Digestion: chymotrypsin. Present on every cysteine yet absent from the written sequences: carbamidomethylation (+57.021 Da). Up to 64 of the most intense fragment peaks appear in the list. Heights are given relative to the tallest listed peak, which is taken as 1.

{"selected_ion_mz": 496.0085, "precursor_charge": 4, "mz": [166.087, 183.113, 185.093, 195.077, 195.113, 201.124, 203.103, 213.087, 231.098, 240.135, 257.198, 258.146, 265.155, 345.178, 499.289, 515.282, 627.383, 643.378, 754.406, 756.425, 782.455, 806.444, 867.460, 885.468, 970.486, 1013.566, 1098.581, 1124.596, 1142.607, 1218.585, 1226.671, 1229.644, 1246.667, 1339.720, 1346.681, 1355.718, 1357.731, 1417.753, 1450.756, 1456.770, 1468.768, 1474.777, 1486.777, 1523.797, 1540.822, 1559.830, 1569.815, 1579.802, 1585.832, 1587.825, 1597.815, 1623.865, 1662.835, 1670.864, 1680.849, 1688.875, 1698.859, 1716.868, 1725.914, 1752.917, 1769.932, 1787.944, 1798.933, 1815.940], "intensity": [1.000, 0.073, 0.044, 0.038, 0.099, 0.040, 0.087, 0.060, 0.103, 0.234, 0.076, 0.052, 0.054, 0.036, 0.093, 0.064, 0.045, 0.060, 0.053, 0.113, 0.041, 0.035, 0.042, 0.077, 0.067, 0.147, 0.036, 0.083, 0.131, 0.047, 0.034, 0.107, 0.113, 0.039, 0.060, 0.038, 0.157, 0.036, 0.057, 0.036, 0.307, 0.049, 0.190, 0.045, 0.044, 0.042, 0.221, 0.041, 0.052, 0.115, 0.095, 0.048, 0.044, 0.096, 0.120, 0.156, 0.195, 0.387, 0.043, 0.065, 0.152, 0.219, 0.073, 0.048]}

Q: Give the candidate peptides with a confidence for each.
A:
#1 [+42.0106]-AEKKKEEKESKETEVF: 99%

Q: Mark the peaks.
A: 166.09 y(1); 265.16 y(2); 499.29 b(4); 627.38 b(5); 756.43 b(6); 885.47 b(7); 1013.57 b(8); 1142.61 b(9); 1229.64 b(10); 1357.73 b(11); 1486.78 b(12); 1587.83 b(13); 1716.87 b(14); 1815.94 b(15); 867.46 b(7)-H2O; 1124.60 b(9)-H2O; 1339.72 b(11)-H2O; 1468.77 b(12)-H2O; 1569.82 b(13)-H2O; 1698.86 b(14)-H2O; 1559.83 a(13); 1688.88 a(14); 1787.94 a(15); 203.10 internal ET-CO; 213.09 internal ET-H2O; 231.10 internal ET; 240.14 internal EK-H2O; 257.20 internal KK; 258.15 internal EK; 345.18 internal KES; 515.28 internal KKEE

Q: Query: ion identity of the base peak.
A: m/z 166.087 corresponds to y(1), i.e. the last residue (F), charge 1+.

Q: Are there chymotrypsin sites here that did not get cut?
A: Missed sites: 0.

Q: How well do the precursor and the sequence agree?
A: From the calculated m/z, 496.0086, an error of -0.1 ppm follows.